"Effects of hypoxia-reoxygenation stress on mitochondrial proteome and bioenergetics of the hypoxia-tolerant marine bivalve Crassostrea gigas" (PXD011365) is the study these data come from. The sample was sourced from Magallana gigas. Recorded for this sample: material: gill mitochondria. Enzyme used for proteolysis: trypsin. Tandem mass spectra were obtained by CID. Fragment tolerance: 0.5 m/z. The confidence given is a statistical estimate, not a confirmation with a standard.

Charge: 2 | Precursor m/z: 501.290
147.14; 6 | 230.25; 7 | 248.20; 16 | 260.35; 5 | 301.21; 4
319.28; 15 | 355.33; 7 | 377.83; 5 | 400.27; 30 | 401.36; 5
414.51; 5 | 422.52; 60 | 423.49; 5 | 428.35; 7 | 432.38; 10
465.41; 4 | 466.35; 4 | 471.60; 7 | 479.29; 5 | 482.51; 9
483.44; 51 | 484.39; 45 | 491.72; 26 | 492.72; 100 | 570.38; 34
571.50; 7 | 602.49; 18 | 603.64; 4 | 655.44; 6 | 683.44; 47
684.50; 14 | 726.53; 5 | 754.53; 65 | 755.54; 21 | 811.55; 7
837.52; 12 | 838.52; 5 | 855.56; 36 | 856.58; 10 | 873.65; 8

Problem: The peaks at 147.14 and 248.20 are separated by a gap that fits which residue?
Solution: The match is threonine (T): gap 101.06, residue mass 101.05.

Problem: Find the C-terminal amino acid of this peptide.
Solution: Lysine, symbol K.

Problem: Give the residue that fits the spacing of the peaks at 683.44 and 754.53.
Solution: Gap: 71.09 | Match: alanine (A) | Residue mass: 71.04

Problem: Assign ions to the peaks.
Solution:
147.14,y1
248.20,y2
319.28,y3
432.38,y4
602.49,y6
400.27,b3
570.38,b5
683.44,b6
754.53,b7
377.83,b7++
855.56,b8
428.35,b8++
230.25,y2-H2O
301.21,y3-H2O
837.52,b8-H2O
655.44,a6
726.53,a7
492.72,prec-H2O++
401.36,b3 M+1
571.50,b5 M+1
603.64,y6 M+1
684.50,b6 M+1
755.54,b7 M+1
856.58,b8 M+1

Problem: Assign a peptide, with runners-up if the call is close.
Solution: RQDAVIATK, very strong

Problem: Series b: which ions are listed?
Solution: b3, b5, b6, b7 and b8.

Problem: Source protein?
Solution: NADP-dependent oxidoreductase domain-containing protein (CGI_10014226, K1QZX9), residues 78 to 86 (other genes whose proteins hold it: 3).